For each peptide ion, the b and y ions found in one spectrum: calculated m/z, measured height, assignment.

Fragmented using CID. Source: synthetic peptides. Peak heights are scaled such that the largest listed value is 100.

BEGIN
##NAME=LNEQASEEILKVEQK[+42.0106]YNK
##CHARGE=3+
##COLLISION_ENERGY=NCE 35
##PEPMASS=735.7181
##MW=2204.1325
228.1343; 3 b(2)+
357.1768; 5 b(3)+
424.2191; 2 y(3)+
426.2165; 1 y(6)++
485.2354; 2 b(4)+
539.7982; 6 y(8)++
556.2725; 3 b(5)+
594.3246; 1 y(4)+
596.3402; 2 y(9)++
652.8823; 4 y(10)++
677.8643; 1 b(12)++
717.4036; 8 y(11)++
722.3832; 4 y(5)+
781.9249; 8 y(12)++
825.4409; 36 y(13)++
851.4258; 5 y(6)+
860.9594; 57 y(14)++
924.9887; 36 y(15)++
950.4942; 3 y(7)+
972.9993; 2 b(16)++
989.5100; 100 y(16)++
1014.4738; 1 b(9)+
1030.0208; 4 b(17)++
1046.5315; 18 y(17)++
1127.5579; 1 b(10)+
END

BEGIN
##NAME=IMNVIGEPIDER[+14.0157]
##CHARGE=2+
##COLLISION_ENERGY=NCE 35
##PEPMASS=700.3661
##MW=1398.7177
245.1318; 2 b(2)+
318.1772; 6 y(2)+
359.1747; 12 b(3)+
415.2061; 1 y(7)++
433.2041; 2 y(3)+
458.2432; 30 b(4)+
471.7482; 3 y(8)++
546.2882; 2 y(4)+
571.3272; 31 b(5)+
578.3038; 9 y(10)++
628.3487; 8 b(6)+
643.3409; 49 y(5)+
757.3913; 12 b(7)+
772.3835; 19 y(6)+
829.4050; 100 y(7)+
942.4891; 59 y(8)+
967.5281; 2 b(9)+
1041.5575; 6 y(9)+
1082.5551; 5 b(10)+
1155.6005; 7 y(10)+
1211.5977; 2 b(11)+
END

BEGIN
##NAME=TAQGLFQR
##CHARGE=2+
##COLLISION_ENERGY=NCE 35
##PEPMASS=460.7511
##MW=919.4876
173.0921; 12 b(2)+
175.1190; 10 y(1)+
282.1686; 2 y(4)++
301.1506; 6 b(3)+
303.1775; 12 y(2)+
358.1721; 5 b(4)+
374.7086; 100 y(6)++
410.2272; 7 y(7)++
450.2459; 30 y(3)+
471.2562; 5 b(5)+
563.3300; 8 y(4)+
618.3246; 3 b(6)+
620.3515; 53 y(5)+
746.3832; 4 b(7)+
748.4100; 29 y(6)+
END

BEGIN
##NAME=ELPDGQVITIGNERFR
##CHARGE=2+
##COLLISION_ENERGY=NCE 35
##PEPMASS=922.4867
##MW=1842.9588
478.2885; 3 y(3)+
496.7672; 1 y(8)++
695.3835; 100 y(12)++
721.3740; 2 y(5)+
752.8970; 1 y(13)++
761.8966; 6 b(14)++
778.3954; 2 y(6)+
801.4233; 7 y(14)++
857.9654; 17 y(15)++
891.4796; 3 y(7)+
992.5272; 2 y(8)+
1105.6113; 1 y(9)+
END

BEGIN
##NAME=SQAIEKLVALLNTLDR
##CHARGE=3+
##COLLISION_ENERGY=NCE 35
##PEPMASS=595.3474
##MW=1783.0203
175.1190; 2 y(1)+
216.0979; 4 b(2)+
252.6425; 3 y(4)++
287.1350; 2 b(3)+
290.1459; 8 y(2)+
329.1819; 1 b(6)++
366.2060; 3 y(6)++
385.7240; 2 b(7)++
400.2191; 5 b(4)+
403.2299; 10 y(3)+
422.7480; 3 y(7)++
435.2582; 6 b(8)++
458.2665; 7 y(8)++
470.7767; 17 b(9)++
504.2776; 27 y(4)+
507.8008; 2 y(9)++
527.3188; 34 b(10)++
529.2617; 11 b(5)+
564.3428; 14 y(10)++
583.8608; 100 b(11)++
618.3206; 37 y(5)+
628.3903; 2 y(11)++
640.8823; 9 b(12)++
657.3566; 2 b(6)+
691.4061; 28 b(13)++
692.9116; 8 y(12)++
731.4046; 16 y(6)+
747.9481; 18 b(14)++
749.4536; 6 y(13)++
770.4407; 11 b(7)+
784.9722; 18 y(14)++
805.4616; 10 b(15)++
844.4887; 6 y(7)+
849.0015; 3 y(15)++
869.5091; 4 b(8)+
915.5258; 4 y(8)+
940.5462; 9 b(9)+
1053.6302; 8 b(10)+
END

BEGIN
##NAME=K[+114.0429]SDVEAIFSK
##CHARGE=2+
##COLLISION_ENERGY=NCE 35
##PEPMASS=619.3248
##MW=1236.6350
234.1448; 23 y(2)+
330.1772; 19 b(2)+
347.6921; 1 y(6)++
372.6798; 2 b(6)++
381.2133; 100 y(3)+
397.2263; 2 y(7)++
429.2218; 1 b(7)++
445.2041; 24 b(3)+
454.7398; 3 y(8)++
494.2973; 28 y(4)+
498.2558; 3 y(9)++
502.7560; 5 b(8)++
544.2725; 34 b(4)+
546.2720; 7 b(9)++
565.3344; 46 y(5)+
673.3151; 25 b(5)+
694.3770; 50 y(6)+
744.3522; 22 b(6)+
793.4454; 40 y(7)+
857.4363; 78 b(7)+
908.4724; 90 y(8)+
995.5044; 36 y(9)+
1004.5048; 32 b(8)+
1091.5367; 11 b(9)+
END